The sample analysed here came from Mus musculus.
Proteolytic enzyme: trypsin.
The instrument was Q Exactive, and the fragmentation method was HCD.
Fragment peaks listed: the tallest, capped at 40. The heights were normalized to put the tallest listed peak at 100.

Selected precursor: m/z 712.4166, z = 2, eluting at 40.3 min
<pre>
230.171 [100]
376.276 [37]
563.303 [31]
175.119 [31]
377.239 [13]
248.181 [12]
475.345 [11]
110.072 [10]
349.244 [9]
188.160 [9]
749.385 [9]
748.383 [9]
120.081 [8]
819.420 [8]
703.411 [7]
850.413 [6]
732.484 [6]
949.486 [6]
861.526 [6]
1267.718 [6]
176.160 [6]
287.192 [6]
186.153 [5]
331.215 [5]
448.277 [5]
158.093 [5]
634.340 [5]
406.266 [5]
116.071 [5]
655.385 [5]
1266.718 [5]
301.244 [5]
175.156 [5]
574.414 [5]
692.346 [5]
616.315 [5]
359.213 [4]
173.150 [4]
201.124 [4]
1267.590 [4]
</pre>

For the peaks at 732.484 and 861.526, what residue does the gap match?
They sit 129.042 apart, and that matches glutamate (E) (residue mass 129.043).

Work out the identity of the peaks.
y1+ = 376.276; y2+ = 475.345; y3+ = 574.414; y5+ = 732.484; y6+ = 861.526; b1+ = 377.239; b2+ = 448.277; b3+ = 563.303; b4+ = 692.346; b6+ = 850.413; b7+ = 949.486; a1+ = 349.244; precursor-H2O++ = 703.411; immonium F = 120.081; tag ion = 230.171

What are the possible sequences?
[+229.1629]-FADEGTVVK[+229.1629], 99%

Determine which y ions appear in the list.
y1, y2, y3, y5 and y6.